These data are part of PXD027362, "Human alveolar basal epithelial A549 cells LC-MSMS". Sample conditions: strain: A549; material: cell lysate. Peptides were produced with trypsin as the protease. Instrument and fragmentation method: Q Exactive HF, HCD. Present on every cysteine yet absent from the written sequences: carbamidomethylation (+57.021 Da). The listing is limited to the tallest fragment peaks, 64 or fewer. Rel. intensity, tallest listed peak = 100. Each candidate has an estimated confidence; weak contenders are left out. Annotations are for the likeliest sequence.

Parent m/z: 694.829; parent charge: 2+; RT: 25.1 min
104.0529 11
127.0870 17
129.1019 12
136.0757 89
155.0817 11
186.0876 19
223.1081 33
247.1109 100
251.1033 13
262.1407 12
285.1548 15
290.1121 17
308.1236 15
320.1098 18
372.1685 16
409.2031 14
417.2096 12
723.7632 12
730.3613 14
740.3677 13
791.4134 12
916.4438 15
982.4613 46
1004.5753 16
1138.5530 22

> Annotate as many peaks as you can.
104.0529: imm(M)
129.1019: y1-H2O
136.0757: imm(Y)
223.1081: a2
251.1033: b2
262.1407: y2
290.1121: b3-H2O
308.1236: b3
409.2031: y3
740.3677: y6
982.4613: y8
1138.5530: y10

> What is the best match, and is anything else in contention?
YSGVNQSMLFDK
Probability: 0.99

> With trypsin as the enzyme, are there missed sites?
None.